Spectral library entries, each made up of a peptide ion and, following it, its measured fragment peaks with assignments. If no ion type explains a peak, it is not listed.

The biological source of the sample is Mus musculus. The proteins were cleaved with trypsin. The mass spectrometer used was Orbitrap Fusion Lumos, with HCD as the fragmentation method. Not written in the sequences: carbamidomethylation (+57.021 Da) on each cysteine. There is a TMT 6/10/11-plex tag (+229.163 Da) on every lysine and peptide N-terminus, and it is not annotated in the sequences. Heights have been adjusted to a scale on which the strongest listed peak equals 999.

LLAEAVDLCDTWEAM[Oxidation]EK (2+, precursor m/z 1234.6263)
230.170 999 cleaved tag
315.260 310 a(1)
343.254 692 b(1)
376.276 395 y(1)
428.344 113 a(2)
456.339 583 b(2)
487.308 45 y(2)-18
499.381 56 a(3)
505.319 202 y(2)
527.376 440 b(3)
588.356 322 y(3)-64
628.423 161 a(4)
652.355 36 y(3)
656.418 768 b(4)
659.393 394 y(4)-64
699.460 56 a(5)
723.391 71 y(4)
727.455 644 b(5)
788.435 149 y(5)-64
798.528 51 a(6)
826.523 297 b(6)
852.433 54 y(5)
941.550 715 b(7)
974.515 141 y(6)-64
1054.635 170 b(8)
1075.561 264 y(7)-64
1139.561 41 y(7)
1140.563 53 y(7) isotope
1190.589 86 y(8)-64
1191.591 95 y(8)-64 isotope
1214.665 35 b(9)
1329.690 173 b(10)
1350.618 88 y(9)-64
1351.622 129 y(9)-64 isotope
1430.740 71 b(11)
1431.742 117 b(11) isotope
1463.703 111 y(10)-64
1464.705 164 y(10)-64 isotope
1578.731 79 y(11)-64
1677.800 47 y(12)-64
1745.855 45 b(13)
1746.861 89 b(13) isotope
Est. probability: 99%